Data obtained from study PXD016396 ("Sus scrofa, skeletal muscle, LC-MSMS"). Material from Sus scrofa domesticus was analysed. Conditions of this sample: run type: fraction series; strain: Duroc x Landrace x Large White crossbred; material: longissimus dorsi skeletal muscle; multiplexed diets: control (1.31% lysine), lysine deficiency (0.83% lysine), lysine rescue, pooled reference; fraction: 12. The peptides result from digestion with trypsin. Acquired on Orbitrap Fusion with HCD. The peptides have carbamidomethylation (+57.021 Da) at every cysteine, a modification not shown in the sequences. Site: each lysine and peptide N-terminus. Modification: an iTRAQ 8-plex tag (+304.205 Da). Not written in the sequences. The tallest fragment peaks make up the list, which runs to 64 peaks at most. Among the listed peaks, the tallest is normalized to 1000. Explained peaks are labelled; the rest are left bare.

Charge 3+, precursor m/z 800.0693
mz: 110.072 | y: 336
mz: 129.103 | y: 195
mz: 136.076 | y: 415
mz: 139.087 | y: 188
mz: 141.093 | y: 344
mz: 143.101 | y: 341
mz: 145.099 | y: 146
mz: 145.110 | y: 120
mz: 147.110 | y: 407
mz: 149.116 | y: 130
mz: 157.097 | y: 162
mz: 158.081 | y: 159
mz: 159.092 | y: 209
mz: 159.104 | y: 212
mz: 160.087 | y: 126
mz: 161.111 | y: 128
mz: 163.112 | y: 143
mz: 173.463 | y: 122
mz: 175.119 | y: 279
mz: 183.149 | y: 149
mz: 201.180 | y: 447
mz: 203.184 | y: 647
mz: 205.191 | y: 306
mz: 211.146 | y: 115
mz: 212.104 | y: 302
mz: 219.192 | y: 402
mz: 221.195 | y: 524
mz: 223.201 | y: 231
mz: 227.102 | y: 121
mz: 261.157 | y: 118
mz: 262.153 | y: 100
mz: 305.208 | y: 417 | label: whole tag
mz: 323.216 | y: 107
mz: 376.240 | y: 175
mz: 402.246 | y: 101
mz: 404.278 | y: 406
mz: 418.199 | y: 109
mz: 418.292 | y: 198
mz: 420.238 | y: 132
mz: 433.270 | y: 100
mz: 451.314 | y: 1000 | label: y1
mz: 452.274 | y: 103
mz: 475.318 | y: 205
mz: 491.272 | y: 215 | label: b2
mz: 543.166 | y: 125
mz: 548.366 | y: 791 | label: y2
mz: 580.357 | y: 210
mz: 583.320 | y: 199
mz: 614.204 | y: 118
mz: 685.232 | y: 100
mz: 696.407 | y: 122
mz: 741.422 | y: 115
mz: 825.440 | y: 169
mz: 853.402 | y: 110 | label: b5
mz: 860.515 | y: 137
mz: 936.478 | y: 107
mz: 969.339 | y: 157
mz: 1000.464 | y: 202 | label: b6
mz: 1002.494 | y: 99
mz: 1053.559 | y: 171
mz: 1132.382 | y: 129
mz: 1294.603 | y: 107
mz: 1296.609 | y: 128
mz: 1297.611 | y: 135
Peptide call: ADM(+15.99)NTFPNFTFEDPK, probability 90%
Modifications: oxidation on M3; Formula: C94[13C]14H160N24[15N]2O33S; Bond coverage: 5 of 14; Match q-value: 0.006; Taxon: Sus scrofa; Residues the ladder does not order: A1-D2, M3-T5, P7-D13